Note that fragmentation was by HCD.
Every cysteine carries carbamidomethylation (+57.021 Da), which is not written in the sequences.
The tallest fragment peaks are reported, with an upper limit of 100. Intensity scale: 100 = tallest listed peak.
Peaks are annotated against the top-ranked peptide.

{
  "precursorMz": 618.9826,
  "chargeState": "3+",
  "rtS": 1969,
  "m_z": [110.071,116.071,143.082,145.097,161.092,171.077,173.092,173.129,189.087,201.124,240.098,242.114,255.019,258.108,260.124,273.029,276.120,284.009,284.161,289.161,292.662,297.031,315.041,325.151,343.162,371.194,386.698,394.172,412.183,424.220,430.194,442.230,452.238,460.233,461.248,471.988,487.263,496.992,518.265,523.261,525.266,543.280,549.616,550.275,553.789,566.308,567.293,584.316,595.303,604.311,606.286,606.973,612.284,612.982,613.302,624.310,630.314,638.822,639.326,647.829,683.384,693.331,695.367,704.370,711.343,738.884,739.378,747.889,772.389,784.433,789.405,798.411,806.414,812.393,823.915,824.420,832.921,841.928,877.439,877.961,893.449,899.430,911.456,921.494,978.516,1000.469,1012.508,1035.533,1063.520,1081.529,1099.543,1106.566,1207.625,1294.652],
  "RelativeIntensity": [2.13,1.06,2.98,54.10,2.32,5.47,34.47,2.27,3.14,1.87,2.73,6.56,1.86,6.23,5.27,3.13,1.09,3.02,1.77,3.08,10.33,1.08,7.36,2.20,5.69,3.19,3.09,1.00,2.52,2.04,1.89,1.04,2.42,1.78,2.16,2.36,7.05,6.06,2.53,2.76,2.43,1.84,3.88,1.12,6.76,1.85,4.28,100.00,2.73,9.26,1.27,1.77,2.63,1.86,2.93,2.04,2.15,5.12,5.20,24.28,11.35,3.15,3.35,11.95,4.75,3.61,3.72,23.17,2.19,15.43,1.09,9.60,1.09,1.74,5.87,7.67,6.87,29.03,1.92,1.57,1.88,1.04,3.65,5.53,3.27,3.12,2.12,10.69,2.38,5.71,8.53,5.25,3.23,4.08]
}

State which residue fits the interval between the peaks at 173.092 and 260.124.
Observed 87.032, residue mass 87.032, matched to serine (S).

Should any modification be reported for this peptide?
No, there is none to report.

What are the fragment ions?
289.161: y3 | 487.263: y5 | 584.316: y6 | 292.662: y6(2+) | 683.384: y7 | 784.433: y8 | 921.494: y9 | 461.248: y9(2+) | 978.516: y10 | 1035.533: y11 | 518.265: y11(2+) | 1106.566: y12 | 553.789: y12(2+) | 1207.625: y13 | 604.311: y13(2+) | 1294.652: y14 | 647.829: y14(2+) | 704.370: y15(2+) | 747.889: y16(2+) | 798.411: y17(2+) | 841.928: y18(2+) | 173.092: b2 | 260.124: b3 | 566.308: y6-H2O | 567.293: y6-NH3 | 595.303: y13-H2O(2+) | 638.822: y14-H2O(2+) | 695.367: y15-H2O(2+) | 738.884: y16-H2O(2+) | 739.378: y16-NH3(2+) | 789.405: y17-H2O(2+) | 832.921: y18-H2O(2+) | 242.114: b3-H2O | 343.162: b4-H2O | 430.194: b5-H2O | 543.280: b6-H2O | 630.314: b7-H2O | 145.097: a2 | 612.982: prec-H2O(3+) | 613.302: prec-NH3(3+) | 161.092: int ST-CO | 171.077: int ST-H2O | 173.129: int SL-CO | 189.087: int ST | 201.124: int SL | 258.108: int STS-H2O | 276.120: int STS | 110.071: imm. H | 639.326: y14-H2O(2+) 13C

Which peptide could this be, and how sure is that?
TASTSLSTAGGHTVPPTGGR, high, 99%

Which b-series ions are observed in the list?
b2 and b3.